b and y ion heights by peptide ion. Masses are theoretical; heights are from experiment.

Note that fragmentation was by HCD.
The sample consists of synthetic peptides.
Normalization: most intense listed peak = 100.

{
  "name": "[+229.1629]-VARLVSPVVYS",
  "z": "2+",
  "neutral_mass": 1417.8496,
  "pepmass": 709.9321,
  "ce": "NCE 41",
  "m_z": [269.1132, 329.2386, 384.7683, 400.2757, 428.2843, 476.8107, 526.3449, 556.3768, 575.8791, 669.4609, 768.5293, 855.5613, 952.6141, 1051.6825, 1150.7510],
  "relInt": [32, 22, 11, 7, 31, 38, 100, 17, 31, 6, 11, 21, 12, 55, 12],
  "annotation": ["y2+", "b1+", "b5++", "b2+", "b6++", "b7++", "b8++", "b3+", "b9++", "b4+", "b5+", "b6+", "b7+", "b8+", "b9+"]
}

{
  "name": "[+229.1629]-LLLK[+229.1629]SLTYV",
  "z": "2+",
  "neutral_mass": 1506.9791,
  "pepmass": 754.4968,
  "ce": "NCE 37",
  "m_z": [281.1496, 343.2543, 456.3383, 463.8438, 507.3598, 563.9019, 569.4224, 614.4257, 695.9573, 926.6803, 939.5712, 1013.7123, 1052.6553, 1126.7964, 1165.7394],
  "relInt": [7, 49, 38, 31, 51, 65, 22, 100, 28, 3, 14, 3, 15, 2, 16],
  "annotation": ["y2+", "b1+", "b2+", "b4++", "b5++", "b6++", "b3+", "b7++", "b8++", "b4+", "y6+", "b5+", "y7+", "b6+", "y8+"]
}

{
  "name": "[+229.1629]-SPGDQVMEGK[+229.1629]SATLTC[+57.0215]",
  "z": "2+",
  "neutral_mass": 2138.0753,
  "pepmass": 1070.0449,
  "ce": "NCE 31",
  "m_z": [179.0485, 317.2022, 586.3034, 714.3620, 744.4001, 787.9161, 813.4304, 823.4346, 873.9585, 911.9474, 930.5005, 944.4709, 981.0244, 1066.5764, 1073.5134, 1553.7865],
  "relInt": [33, 89, 100, 11, 33, 33, 22, 33, 56, 44, 67, 11, 100, 22, 22, 11],
  "annotation": ["y1+", "b1+", "b4+", "b5+", "b10++", "b11++", "b6+", "b12++", "b13++", "y15++", "b14++", "b7+", "b15++", "y8+", "b8+", "y12+"]
}

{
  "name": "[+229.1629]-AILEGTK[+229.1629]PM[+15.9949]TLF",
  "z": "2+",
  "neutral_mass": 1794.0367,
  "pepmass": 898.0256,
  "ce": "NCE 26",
  "m_z": [301.2073, 414.2914, 527.3754, 586.3762, 624.3062, 634.9026, 656.4180, 708.4203, 713.4395, 758.9441, 814.4872, 815.4861, 981.5640, 1082.6117, 1139.6332, 1171.7451, 1268.6758, 1381.7599, 1494.8439],
  "relInt": [23, 31, 22, 42, 29, 3, 36, 16, 6, 34, 8, 100, 6, 3, 21, 32, 11, 15, 5],
  "annotation": ["b1+", "b2+", "b3+", "b7++", "y5+", "b8++", "b4+", "b9++", "b5+", "b10++", "b6+", "b11++", "y6+", "y7+", "y8+", "b7+", "y9+", "y10+", "y11+"]
}

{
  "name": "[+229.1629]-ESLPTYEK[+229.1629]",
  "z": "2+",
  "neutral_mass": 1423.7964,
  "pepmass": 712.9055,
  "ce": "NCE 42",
  "m_z": [359.2128, 376.2757, 446.2448, 505.3183, 559.3289, 656.3817, 668.3817, 757.4293, 769.4293, 866.4821, 920.4927, 979.5662, 1049.5353, 1066.5981],
  "relInt": [55, 38, 100, 18, 35, 3, 15, 7, 7, 37, 2, 3, 3, 3],
  "annotation": ["b1+", "y1+", "b2+", "y2+", "b3+", "b4+", "y3+", "b5+", "y4+", "y5+", "b6+", "y6+", "b7+", "y7+"]
}

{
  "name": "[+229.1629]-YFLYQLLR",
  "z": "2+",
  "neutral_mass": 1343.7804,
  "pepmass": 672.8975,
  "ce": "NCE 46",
  "m_z": [175.1190, 288.2030, 393.2336, 401.2871, 529.3456, 540.3019, 653.3860, 692.4090, 805.4930, 816.4493, 944.5079, 952.5615],
  "relInt": [80, 10, 57, 8, 6, 94, 100, 7, 7, 37, 14, 8],
  "annotation": ["y1+", "y2+", "b1+", "y3+", "y4+", "b2+", "b3+", "y5+", "y6+", "b4+", "b5+", "y7+"]
}